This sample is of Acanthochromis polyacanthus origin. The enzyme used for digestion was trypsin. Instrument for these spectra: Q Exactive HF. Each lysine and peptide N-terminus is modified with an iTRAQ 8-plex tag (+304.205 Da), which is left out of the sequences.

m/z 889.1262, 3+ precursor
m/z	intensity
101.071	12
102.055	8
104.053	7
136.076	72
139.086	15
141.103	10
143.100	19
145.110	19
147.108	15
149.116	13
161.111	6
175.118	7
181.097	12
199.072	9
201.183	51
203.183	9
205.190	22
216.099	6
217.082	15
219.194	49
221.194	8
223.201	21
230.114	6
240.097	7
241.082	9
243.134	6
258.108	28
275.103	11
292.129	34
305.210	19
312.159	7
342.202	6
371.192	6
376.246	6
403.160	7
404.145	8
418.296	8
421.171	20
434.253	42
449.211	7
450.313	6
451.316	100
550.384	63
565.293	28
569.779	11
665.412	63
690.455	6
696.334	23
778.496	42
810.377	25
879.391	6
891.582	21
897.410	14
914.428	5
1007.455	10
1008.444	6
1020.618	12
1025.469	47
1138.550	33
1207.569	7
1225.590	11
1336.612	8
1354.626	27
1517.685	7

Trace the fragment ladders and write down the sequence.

The precursor ion at m/z 889.1262 carries charge 3+, so its neutral mass is 2664.357 Da.

y series from the C-terminal end, starting value H2O + H+ (19.018):
y1 451.316: +432.298 = K(+304.21)
y2 550.384: +99.068 = V
y3 665.412: +115.028 = D
y4 778.496: +113.084 = L/I
y5 891.582: +113.086 = L/I
y6 1020.618: +129.036 = E
Remainder from the last y ion to MH+: 1644.75 = an open gap

Starting from a proton (1.007), the b series reads from the N-terminus:
b1 434.253: +433.246 = E with the terminal +304.21
b2 565.293: +131.040 = M
b3 696.334: +131.041 = M
b4 810.377: +114.043 = N
b5 897.410: +87.033 = S
b6 1025.469: +128.059 = Q
b7 1138.550: +113.081 = L/I
b8 1225.590: +87.040 = S
b9 1354.626: +129.036 = E
b10 1517.685: +163.059 = Y

Given the precursor mass, the b ion at 1517.685 and the y ion at 1020.618 break bonds that are 128.07 apart: Q

So the match is EMMNSQLSEYQELLDVK, and its mass works out to 2664.360 Da. The ladders do not distinguish L from I.

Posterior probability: 0.99
Peak annotations: immonium Q (101.071); immonium E (102.055); immonium M (104.053); immonium Y (136.076); internal SE-H2O (199.072); internal SQ (216.099); internal SE (217.082); internal QE-CO (230.114); internal QE-H2O (240.097); internal EL (243.134); internal QE (258.108); internal YQ (292.129); tag ion (305.210); internal LLD (342.202); internal QEL (371.192); internal EYQ-H2O (403.160); internal EYQ (421.171); b(1)+ (434.253); y(1)+ (451.316); y(2)+ (550.384); b(2)+ (565.293); y(3)+ (665.412); b(3)+ (696.334); y(4)+ (778.496); b(4)+ (810.377); b(5)-H2O+ (879.391); y(5)+ (891.582); b(5)+ (897.410); b(6)-H2O+ (1007.455); b(6)-NH3+ (1008.444); y(6)+ (1020.618); b(6)+ (1025.469); b(7)+ (1138.550); b(8)-H2O+ (1207.569); b(8)+ (1225.590); b(9)-H2O+ (1336.612); b(9)+ (1354.626); b(10)+ (1517.685)